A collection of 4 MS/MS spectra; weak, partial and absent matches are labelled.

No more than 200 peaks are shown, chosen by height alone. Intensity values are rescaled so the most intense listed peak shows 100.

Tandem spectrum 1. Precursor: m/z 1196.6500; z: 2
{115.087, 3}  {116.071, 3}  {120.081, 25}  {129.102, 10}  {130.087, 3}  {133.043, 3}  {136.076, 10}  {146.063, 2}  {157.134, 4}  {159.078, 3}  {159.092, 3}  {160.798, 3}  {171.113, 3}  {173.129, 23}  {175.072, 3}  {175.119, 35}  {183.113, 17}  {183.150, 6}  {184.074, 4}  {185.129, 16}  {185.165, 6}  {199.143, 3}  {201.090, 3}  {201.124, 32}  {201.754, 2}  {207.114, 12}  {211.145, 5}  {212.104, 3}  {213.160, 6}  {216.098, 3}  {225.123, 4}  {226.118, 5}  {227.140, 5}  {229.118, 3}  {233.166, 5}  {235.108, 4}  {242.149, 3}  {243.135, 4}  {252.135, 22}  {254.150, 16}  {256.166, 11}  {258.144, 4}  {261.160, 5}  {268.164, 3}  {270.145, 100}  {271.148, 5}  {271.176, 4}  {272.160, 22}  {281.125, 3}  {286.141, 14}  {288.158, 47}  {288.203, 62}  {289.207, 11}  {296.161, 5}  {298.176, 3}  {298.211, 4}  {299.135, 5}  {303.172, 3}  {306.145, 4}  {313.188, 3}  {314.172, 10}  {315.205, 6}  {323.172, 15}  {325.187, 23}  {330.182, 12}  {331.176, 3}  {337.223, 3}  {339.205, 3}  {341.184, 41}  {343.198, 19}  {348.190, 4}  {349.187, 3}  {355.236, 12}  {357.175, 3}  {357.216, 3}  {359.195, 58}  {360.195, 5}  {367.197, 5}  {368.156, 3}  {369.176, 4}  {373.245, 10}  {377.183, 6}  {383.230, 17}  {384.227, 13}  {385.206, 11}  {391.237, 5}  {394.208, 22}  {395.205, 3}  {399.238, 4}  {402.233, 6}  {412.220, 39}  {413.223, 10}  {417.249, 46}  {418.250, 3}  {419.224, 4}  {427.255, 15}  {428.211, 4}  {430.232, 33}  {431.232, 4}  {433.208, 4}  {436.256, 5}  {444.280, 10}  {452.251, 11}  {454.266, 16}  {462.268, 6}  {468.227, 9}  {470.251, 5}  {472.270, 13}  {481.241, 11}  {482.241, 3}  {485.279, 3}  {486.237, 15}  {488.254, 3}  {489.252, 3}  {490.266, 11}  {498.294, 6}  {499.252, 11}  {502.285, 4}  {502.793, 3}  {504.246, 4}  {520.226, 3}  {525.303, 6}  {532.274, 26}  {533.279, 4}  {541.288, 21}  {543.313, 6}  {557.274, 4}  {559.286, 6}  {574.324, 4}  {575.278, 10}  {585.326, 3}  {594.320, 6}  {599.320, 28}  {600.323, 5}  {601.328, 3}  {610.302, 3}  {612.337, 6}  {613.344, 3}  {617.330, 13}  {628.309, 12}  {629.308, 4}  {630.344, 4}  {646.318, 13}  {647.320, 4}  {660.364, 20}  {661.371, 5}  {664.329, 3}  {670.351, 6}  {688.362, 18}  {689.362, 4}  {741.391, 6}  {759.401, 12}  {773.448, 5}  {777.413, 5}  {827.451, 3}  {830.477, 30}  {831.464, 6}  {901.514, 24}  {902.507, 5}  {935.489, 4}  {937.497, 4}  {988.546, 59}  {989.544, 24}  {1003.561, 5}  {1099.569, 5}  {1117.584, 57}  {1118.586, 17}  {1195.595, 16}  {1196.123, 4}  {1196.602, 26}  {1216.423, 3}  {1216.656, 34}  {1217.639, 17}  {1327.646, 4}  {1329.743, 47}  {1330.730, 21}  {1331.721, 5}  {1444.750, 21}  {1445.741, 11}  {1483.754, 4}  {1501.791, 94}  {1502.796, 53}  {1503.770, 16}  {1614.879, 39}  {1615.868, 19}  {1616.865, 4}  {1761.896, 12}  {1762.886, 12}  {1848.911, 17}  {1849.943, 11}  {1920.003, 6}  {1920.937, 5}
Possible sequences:
1) ISSLAASFIGDLVESAGLKDELR isolated at M+1 (confident, 99%)
Share of listed intensity explained: 59%
Backbone bonds with an ion: 20 of 22
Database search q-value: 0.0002
Source protein: Phosphoacetylglucosamine mutase (NCU07458, Q7SD48)
Interpreted peaks:
175.119  y1
288.203  y2
417.249  y3
532.274  y4
660.364  y5
773.448  y6
830.477  y7
901.514  y8
988.546  y9
1117.584  y10
1216.656  y11
1329.743  y12
1444.750  y13
1501.791  y14
1614.879  y15
1920.003  y18
201.124  b2
288.158  b3
472.270  b5
543.313  b6
630.344  b7
777.413  b8
271.176  y2-NH3
399.238  y3-H2O
1099.569  y10-H2O
1483.754  y14-H2O
183.113  b2-H2O
270.145  b3-H2O
383.230  b4-H2O
454.266  b5-H2O
525.303  b6-H2O
612.337  b7-H2O
759.401  b8-H2O
173.129  a2
444.280  a5
157.134  internal LA-CO
159.078  internal AS
171.113  internal IG
175.072  internal SS
185.129  internal LA
185.165  internal LV-CO
207.114  internal SF-CO
213.160  internal LV
216.098  internal SAG
225.123  internal EL-H2O
229.118  internal DL
233.166  internal FI-CO
235.108  internal SF
242.149  internal AGL
243.135  internal EL
254.150  internal SLA-H2O
256.166  internal LAA
261.160  internal FI
272.160  internal SLA
286.141  internal IGD
306.145  internal ASF
330.182  internal SFI-H2O
343.198  internal SLAA
348.190  internal SFI
357.216  internal LKD
359.195  internal SSLA
377.183  internal AASF
385.206  internal GDLV
433.208  internal FIGD
120.081  Imm-F
271.148  b3-H2O+i
289.207  y2+i
360.195  internal SSLA+i
418.250  y3+i
533.279  y4+i
613.344  b7-H2O+i
661.371  y5+i
989.544  y9+i
1118.586  y10+i
1445.741  y13+i
1502.796  y14+i

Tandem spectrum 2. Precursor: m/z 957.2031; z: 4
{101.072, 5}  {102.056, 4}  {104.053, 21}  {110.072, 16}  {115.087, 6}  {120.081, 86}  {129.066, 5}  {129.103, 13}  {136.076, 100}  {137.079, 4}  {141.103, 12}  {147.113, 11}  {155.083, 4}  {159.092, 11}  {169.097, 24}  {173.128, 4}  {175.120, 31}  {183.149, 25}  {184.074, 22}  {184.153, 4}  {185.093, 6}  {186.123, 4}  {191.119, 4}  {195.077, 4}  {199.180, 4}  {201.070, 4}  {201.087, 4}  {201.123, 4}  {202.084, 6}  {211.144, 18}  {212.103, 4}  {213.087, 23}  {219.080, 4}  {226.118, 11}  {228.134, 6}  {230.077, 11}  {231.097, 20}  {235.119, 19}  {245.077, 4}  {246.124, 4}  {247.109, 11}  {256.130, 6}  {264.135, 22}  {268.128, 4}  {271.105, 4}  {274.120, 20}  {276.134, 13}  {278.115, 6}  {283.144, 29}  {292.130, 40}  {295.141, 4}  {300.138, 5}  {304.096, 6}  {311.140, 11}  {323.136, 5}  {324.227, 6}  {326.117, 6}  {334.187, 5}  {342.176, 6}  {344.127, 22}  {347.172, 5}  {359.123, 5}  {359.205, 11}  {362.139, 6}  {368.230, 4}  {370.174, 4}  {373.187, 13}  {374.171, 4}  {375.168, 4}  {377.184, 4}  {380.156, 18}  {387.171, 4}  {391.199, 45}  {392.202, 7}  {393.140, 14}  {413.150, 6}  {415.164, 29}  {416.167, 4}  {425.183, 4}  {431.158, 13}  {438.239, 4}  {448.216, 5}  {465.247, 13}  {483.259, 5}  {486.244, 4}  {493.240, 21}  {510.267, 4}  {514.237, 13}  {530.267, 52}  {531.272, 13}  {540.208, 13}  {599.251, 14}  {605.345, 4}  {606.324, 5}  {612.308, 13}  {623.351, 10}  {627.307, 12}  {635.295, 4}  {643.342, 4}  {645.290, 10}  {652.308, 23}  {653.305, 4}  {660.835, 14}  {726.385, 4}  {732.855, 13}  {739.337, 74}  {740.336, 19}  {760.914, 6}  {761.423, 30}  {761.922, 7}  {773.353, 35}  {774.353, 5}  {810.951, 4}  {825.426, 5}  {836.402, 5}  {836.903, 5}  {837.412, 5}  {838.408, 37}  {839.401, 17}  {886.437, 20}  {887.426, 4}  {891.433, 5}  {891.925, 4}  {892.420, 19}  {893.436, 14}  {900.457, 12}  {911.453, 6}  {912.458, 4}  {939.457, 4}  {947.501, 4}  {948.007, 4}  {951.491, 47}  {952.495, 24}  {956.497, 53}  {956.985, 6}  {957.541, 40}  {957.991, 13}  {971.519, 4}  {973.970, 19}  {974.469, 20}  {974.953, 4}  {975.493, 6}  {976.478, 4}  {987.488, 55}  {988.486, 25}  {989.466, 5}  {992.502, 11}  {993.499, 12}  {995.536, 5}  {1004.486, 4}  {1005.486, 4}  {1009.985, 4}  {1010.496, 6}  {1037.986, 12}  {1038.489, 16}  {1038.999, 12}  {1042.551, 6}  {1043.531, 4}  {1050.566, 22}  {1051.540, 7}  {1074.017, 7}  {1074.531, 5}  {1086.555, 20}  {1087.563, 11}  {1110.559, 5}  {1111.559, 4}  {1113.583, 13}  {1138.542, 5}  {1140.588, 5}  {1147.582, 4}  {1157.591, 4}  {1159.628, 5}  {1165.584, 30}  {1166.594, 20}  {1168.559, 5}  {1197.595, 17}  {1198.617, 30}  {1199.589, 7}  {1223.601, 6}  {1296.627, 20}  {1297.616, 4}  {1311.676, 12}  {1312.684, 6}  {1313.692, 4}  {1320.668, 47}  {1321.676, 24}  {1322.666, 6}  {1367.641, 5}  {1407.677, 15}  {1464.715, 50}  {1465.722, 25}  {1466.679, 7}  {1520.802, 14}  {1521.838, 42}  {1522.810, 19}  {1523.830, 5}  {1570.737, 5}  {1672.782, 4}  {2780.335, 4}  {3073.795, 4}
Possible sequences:
1) INGPAGLSNSVFYNDEAGAFQTYSPHVTLGADGNPSR isolated at M+2 (possible, 60%)
2) INGPAGLSNSVFYN[Deamidated]DEAGAFQTYSPHVTLGADGNPSR isolated at M+1 (unlikely, 25%)
Source protein: Elongation of fatty acids protein (NCU08976, Q7S2Z3)
Interpreted peaks for the leading candidate:
175.120  y1
359.205  y3
530.267  y5
645.290  y6
773.353  y8
886.437  y9
987.488  y10
1086.555  y11
1223.601  y12
612.308  y12²⁺
660.835  y13²⁺
1407.677  y14
1570.737  y15
836.402  y16²⁺
973.970  y18²⁺
1037.986  y20²⁺
228.134  b2
510.267  b6
623.351  b7
911.453  b10
1157.591  b12
1320.668  b13
342.176  y3-NH3
891.433  y17-H2O²⁺
268.128  b3-NH3
493.240  b6-NH3
605.345  b7-H2O
606.324  b7-NH3
893.436  b10-H2O
992.502  b11-H2O
993.499  b11-NH3
1140.588  b12-NH3
226.118  internal GPA
276.134  internal GAF
334.187  internal PHV
347.172  internal AFQ
377.184  internal FQT
393.140  internal YND
425.183  internal FYN
448.216  internal NSVF
540.208  internal FYND
101.072  Imm-Q
102.056  Imm-E
110.072  Imm-H
120.081  Imm-F
136.076  Imm-Y
137.079  Imm-Y+i
531.272  y5+i
774.353  y8+i
836.903  y16²⁺+i
837.412  y16²⁺+2i
912.458  b10+i
974.469  y18²⁺+i
988.486  y10+i
1038.489  y20²⁺+i
1038.999  y20²⁺+2i
1087.563  y11+i
1321.676  b13+i

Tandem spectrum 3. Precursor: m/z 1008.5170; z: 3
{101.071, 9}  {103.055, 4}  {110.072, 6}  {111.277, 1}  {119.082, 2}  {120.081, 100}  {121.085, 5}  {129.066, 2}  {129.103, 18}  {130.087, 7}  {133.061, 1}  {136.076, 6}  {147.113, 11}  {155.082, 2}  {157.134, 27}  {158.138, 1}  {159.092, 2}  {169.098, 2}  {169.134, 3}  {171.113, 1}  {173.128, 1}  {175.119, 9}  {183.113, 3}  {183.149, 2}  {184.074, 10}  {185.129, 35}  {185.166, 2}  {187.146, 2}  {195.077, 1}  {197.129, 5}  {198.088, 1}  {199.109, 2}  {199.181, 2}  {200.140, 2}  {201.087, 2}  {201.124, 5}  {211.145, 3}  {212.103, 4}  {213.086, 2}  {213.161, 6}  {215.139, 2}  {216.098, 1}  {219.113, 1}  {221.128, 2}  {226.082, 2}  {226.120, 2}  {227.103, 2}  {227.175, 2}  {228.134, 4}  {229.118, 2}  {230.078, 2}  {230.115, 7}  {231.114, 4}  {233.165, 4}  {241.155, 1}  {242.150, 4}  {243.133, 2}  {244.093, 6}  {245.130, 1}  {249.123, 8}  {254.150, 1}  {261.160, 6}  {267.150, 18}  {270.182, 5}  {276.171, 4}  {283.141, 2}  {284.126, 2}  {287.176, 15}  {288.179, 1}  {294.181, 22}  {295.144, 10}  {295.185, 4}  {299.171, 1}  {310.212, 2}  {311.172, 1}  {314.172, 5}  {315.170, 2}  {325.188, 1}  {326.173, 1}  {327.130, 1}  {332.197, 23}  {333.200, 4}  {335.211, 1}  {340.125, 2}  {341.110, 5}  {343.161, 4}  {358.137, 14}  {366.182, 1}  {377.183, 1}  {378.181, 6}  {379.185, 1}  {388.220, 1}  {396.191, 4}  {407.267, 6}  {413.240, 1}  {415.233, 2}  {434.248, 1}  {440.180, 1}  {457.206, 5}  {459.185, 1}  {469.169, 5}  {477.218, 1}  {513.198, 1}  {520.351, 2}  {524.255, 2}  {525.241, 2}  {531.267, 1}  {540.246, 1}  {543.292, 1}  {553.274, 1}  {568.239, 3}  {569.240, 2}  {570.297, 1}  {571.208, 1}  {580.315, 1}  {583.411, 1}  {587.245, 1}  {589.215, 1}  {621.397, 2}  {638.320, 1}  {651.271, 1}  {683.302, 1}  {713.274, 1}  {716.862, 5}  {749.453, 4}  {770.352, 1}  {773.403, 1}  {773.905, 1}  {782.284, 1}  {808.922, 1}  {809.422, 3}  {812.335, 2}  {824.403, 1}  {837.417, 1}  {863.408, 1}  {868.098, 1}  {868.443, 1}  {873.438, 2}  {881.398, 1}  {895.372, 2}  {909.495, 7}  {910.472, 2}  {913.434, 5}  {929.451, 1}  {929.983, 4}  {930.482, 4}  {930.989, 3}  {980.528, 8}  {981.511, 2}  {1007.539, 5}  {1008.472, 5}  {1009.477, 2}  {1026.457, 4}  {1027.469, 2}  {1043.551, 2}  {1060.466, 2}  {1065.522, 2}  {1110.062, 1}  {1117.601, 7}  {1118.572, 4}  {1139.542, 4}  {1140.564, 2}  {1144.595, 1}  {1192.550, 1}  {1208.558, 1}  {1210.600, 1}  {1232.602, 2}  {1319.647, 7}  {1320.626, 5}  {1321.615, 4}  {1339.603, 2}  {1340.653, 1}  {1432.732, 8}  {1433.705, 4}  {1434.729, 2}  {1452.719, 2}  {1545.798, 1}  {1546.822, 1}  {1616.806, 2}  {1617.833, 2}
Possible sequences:
1) ALFFTQNDQVLEAILSDHAC[Carbamidomethyl]GATLIFK isolated at M+1 (probable, 90%)
2) ALFFTQN[Deamidated]DQVLEAILSDHAC[Carbamidomethyl]GATLIFK (unlikely, 5%)
Share of listed intensity explained: 69%
Backbone bonds with an ion: 21 of 26
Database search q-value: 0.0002
Source protein: RNA binding protein Jsn1 (NCU06199, Q7SBC4)
Interpreted peaks for the leading candidate:
147.113  y1
294.181  y2
407.267  y3
520.351  y4
621.397  y5
749.453  y7
909.495  y8
980.528  y9
1117.601  y10
1232.602  y11
1319.647  y12
1432.732  y13
716.862  y13²⁺
1545.798  y14
773.403  y14²⁺
808.922  y15²⁺
873.438  y16²⁺
929.983  y17²⁺
1043.551  y19²⁺
185.129  b2
332.197  b3
580.315  b5
1065.522  b9
129.103  y1-H2O
130.087  y1-NH3
276.171  y2-H2O
1192.550  b22-H2O²⁺
157.134  a2
129.066  internal GA
173.128  internal LS-CO
183.113  internal LS-H2O
185.166  internal VL-CO
187.146  internal TL-CO
197.129  internal TL-H2O
199.181  internal IL-CO
200.140  internal QV-CO
201.087  internal EA
201.124  internal LS
212.103  internal TQ-H2O
213.161  internal VL
215.139  internal TL
216.098  internal DQ-CO
221.128  internal FT-CO
227.175  internal IL
228.134  internal QV
230.078  internal ND
230.115  internal TQ
231.114  internal FT-H2O
233.165  internal LF-CO
243.133  internal LE
244.093  internal DQ
249.123  internal FT
261.160  internal LF
267.150  internal FF-CO
295.144  internal FF
314.172  internal LEA
340.125  internal SDH
343.161  internal DQV
358.137  internal QND
377.183  internal FTQ
378.181  internal FFT-H2O
396.191  internal FFT
413.240  internal VLEA
457.206  internal NDQV
459.185  internal TQND
101.071  Imm-Q
110.072  Imm-H
120.081  Imm-F
121.085  Imm-F+i
158.138  a2+i
295.185  y2+i
333.200  b3+i
379.185  internal FFT-H2O+i
773.905  y14²⁺+i
809.422  y15²⁺+i
930.482  y17²⁺+i
930.989  y17²⁺+2i

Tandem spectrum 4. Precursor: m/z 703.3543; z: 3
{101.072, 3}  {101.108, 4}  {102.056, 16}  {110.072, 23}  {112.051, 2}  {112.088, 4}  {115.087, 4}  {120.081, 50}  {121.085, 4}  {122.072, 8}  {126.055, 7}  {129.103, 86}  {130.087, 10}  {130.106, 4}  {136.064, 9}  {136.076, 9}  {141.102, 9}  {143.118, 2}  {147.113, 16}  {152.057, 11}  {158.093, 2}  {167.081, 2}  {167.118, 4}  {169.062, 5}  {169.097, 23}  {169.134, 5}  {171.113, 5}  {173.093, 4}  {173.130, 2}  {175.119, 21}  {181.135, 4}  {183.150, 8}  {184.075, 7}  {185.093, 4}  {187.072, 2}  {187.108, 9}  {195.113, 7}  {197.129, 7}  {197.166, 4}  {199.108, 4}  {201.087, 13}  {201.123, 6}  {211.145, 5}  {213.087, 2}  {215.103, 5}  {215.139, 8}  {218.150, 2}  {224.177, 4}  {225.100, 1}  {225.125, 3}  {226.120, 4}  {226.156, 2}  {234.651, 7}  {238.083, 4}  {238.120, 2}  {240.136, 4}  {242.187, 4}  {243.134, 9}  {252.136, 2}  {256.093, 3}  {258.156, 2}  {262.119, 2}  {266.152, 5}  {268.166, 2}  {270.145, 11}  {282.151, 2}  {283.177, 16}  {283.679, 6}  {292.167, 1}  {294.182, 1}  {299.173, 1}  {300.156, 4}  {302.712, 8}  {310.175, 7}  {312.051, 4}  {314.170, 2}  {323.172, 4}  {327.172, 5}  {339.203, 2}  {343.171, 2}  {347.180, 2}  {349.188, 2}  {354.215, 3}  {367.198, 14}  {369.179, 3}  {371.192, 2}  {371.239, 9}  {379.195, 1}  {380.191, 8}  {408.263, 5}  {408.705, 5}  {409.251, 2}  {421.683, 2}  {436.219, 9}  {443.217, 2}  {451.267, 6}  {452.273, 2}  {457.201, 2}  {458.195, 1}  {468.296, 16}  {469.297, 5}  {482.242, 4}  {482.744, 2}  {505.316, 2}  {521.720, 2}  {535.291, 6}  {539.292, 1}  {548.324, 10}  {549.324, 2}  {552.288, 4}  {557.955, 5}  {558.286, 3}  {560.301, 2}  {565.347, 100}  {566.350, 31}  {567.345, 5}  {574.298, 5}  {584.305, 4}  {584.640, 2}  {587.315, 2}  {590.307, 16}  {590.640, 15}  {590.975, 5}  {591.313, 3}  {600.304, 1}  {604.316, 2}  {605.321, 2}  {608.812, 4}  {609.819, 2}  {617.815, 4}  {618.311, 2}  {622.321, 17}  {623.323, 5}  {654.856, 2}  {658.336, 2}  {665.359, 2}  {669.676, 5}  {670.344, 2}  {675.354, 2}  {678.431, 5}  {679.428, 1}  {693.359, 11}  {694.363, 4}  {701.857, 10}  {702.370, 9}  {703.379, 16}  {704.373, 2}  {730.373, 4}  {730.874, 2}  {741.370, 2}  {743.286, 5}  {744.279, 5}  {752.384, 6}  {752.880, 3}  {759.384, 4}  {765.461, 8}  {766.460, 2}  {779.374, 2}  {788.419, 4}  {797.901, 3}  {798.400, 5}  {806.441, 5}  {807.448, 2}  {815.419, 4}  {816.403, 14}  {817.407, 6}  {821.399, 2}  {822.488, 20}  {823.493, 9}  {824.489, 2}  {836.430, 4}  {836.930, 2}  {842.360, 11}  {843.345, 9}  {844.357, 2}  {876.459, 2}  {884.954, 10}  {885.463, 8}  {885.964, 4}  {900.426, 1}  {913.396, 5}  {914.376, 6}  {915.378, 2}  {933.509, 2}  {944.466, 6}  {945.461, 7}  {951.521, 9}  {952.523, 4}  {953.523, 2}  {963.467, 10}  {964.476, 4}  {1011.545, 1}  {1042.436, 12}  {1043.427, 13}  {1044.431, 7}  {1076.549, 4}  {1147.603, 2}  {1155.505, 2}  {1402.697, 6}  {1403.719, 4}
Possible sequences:
1) RTS[Phospho]NGFVAELEGSLPPPVR isolated at M+2 (possible, 60%)
2) RT[Phospho]SNGFVAELEGSLPPPVR isolated at M+2 (possible, 40%)
Source protein: Uncharacterized protein (NCU09681, Q7S7C7)
Interpreted peaks for the leading candidate:
175.119  y1
371.239  y3
468.296  y4
234.651  y4²⁺
565.347  y5
283.177  y5²⁺
678.431  y6
765.461  y7
822.488  y8
951.521  y9
258.156  b2
743.286  b6
842.360  b7
421.683  b7²⁺
913.396  b8
457.201  b8²⁺
1042.436  b9
521.720  b9²⁺
1155.505  b10
158.093  y1-NH3
354.215  y3-NH3
451.267  y4-NH3
548.324  y5-NH3
933.509  y9-H2O
327.172  b3-H3PO4
815.419  b8-H3PO4
944.466  b9-H3PO4
292.167  internal PPP
294.182  internal PPV
300.156  internal VAE
314.170  internal AEL
443.217  internal AELE
102.056  Imm-E
112.088  Imm-R-NH3
120.081  Imm-F
121.085  Imm-F+i
283.679  y5²⁺+i
452.273  y4-NH3+i
469.297  y4+i
549.324  y5-NH3+i
566.350  y5+i
679.428  y6+i
766.460  y7+i
823.493  y8+i
824.489  y8+2i
945.461  b9-H3PO4+i
952.523  y9+i
953.523  y9+2i

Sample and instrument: The sample was taken from Neurospora crassa. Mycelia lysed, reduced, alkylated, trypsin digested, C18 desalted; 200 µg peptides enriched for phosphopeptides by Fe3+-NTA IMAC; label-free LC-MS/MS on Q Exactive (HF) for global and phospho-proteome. Proteolysis was carried out with trypsin.